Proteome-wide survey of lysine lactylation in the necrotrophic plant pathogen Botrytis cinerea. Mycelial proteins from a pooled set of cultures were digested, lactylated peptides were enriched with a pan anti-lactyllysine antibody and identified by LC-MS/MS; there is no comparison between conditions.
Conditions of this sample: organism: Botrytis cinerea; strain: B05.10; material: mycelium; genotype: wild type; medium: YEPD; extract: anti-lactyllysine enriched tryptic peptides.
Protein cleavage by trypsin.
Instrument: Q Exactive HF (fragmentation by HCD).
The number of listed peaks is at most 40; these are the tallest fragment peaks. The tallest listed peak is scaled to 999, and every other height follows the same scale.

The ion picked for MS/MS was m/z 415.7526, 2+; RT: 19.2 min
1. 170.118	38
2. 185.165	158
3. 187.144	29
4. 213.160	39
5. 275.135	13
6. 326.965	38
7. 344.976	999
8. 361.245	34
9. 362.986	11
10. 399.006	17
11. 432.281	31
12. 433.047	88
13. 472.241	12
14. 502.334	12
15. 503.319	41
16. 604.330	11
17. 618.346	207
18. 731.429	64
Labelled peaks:
y5 618.346
a2 185.165
y6 731.429
y4 503.319
b2 213.160
y2 361.245
y3 432.281
DAAK[hydroxyisobutyryl] internal 472.241
Leading candidate: VLDAAK[hydroxyisobutyryl]K (45%); alternatively VIDAAK[hydroxyisobutyryl]K (45%)